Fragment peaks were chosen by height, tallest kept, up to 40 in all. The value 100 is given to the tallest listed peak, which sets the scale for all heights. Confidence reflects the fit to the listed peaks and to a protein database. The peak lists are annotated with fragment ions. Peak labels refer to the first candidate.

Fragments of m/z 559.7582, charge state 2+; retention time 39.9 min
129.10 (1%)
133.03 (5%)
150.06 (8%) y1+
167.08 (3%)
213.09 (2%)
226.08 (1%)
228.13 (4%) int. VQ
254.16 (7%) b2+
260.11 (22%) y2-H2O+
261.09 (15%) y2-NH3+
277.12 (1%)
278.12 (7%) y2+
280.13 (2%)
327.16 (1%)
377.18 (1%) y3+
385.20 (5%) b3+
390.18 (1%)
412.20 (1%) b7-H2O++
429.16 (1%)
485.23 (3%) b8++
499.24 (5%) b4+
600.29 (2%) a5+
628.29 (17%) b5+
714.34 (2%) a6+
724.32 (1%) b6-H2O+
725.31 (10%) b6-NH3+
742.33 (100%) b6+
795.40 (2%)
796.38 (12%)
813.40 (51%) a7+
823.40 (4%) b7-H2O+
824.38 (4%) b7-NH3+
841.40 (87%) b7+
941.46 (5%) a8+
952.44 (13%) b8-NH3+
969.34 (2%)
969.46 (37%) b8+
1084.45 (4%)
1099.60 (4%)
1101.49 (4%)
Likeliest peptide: RPMNENVQM (prob. 0.99)
Molecular formula: C44H75N15O15S2; Intensity explained: 90%; Bonds covered: 7 of 8; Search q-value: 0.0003; Stretches of unproven order: R1-P2

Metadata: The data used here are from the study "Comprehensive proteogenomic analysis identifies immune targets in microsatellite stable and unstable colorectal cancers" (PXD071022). Source organism: Homo sapiens. Conditions of this sample: material: primary tumor tissue (colon); clinical group: colorectal adenocarcinoma; extract: HLA class I peptides (W6/32 immunoprecipitation). The peptides were measured without protease digestion. Note that the instrument was Orbitrap Ascend.